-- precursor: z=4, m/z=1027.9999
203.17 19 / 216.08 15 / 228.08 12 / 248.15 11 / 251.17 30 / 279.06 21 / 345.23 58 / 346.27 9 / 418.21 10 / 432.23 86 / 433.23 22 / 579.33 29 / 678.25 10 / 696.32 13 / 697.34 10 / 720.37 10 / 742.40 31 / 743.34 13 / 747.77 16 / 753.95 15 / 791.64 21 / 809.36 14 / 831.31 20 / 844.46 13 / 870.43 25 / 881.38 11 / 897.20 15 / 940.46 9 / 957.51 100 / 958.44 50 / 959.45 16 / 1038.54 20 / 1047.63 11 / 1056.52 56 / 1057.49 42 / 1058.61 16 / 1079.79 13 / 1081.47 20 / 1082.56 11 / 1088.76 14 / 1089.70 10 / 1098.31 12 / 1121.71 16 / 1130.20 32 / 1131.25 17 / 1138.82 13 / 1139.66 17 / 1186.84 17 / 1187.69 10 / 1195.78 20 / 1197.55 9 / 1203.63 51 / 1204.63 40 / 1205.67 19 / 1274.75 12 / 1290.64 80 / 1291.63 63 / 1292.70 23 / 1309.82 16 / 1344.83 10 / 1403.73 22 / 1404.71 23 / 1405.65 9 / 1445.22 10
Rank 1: FMSQSDISNAIDQMAHIGQTTLTGSALSFVSQYFSPTK (confident, 99%)
Modifications: none
Chemical formula: C180H278N46O60S2
Theoretical neutral mass: 4107.9558 Da
Precursor error: +3.6 ppm
Intensity explained: 69%
Cleavages seen: 18 of 37
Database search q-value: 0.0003
Protein match: Collagen alpha-6(VI) chain (COL6A6, A6NMZ7)
Measured neutral mass: 4107.970 Da
Stretches of unproven order: F1-M2, S3-D6, S8-A10, I11-T20, T21-L22, T23-G24, S25-A26, T37-K38
Annotated peaks:
y2 +TK 248.15
y3 +P 345.23
y4 +S 432.23
y5 +F 579.33
y6 +Y 742.40
y7 +Q 870.43
y8 +S 957.51
y9 +V 1056.52
y10 +F 1203.63
y11 +S 1290.64
y12 +L 1403.73
b2 +FM 279.06
b6 696.32
b7 +I 809.36
b10 +SNA 1081.47
b20++ 1088.76
b22++ +TL 1195.78
b24++ +TG 1274.75
y8-NH3 940.46
b6-H2O 678.25
b21-H2O++ 1130.20
b26-H2O++ 1344.83
a2 251.17
y32+++ or b21++ 1138.82
y4 isotope 433.23
y6 isotope 743.34
y8 isotope 958.44
y9 isotope 1057.49
b10 isotope 1082.56
y10 isotope 1204.63
y11 isotope 1291.63
y12 isotope 1404.71

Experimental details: The sample was sourced from Homo sapiens. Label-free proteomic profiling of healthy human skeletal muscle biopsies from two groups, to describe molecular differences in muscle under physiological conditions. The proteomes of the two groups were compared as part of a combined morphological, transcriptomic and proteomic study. Proteolysis was carried out with trypsin. The instrument in this experiment was Orbitrap Fusion Lumos; ions were fragmented by HCD. Expect fragment mass errors of up to 0.5 m/z.